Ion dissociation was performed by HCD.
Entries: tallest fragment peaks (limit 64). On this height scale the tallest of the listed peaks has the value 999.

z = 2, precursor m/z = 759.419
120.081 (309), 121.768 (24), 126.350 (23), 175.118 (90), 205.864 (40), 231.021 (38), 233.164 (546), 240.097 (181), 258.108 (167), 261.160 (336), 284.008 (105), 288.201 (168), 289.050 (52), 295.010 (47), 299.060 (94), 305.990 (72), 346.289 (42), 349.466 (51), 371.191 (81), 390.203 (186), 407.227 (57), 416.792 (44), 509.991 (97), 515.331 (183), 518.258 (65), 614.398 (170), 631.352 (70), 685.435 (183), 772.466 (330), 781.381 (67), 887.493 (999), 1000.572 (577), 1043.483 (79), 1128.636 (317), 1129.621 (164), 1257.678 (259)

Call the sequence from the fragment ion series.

Neutral mass 1516.823 Da (precursor m/z 759.419, 2+).

Take water plus a proton (19.018) as the start and read the y series from the C-terminus:
y1 175.118: +156.100 = R
y2 288.201: +113.083 = L/I
y4 515.331: +227.130 = maybe A + R, or L/I + N, or Q + V; order not shown
y5 614.398: +99.067 = V
y6 685.435: +71.037 = A
y7 772.466: +87.031 = S
y8 887.493: +115.027 = D
y9 1000.572: +113.079 = L/I
y10 1128.636: +128.064 = Q
y11 1257.678: +129.042 = E
Subtracting the last y ion from MH+: 260.15 = maybe F + L/I; order not shown

b-ion ladder, read starting at the N-terminus, from a single proton (1.007):
b2 261.160: +260.153 = maybe F + L/I; order not shown
b3 390.203: +129.043 = E
b4 518.258: +128.055 = Q
b5 631.352: +113.094 = L/I

So far the sequence reads {260.153}EQLDSAV{227.130}LR, with masses in place of the unread parts. L is written for L/I.

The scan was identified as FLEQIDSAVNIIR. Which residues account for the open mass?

The gap of 260.153 is FL, calculated 260.152.
The gap of 227.130 is NI, calculated 227.127.
Calculated mass 1516.825 Da; observed 1516.823 Da.

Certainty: confident
Fragment assignments:
mz,ion
120.08,imm F
175.12,y1
233.16,a2
240.10,internal-EQ-H2O
258.11,internal-EQ
261.16,b2
288.20,y2
371.19,internal-LEQ
390.20,b3
515.33,y4
518.26,b4
614.40,y5
631.35,b5
685.44,y6
772.47,y7
887.49,y8
1000.57,y9
1128.64,y10
1257.68,y11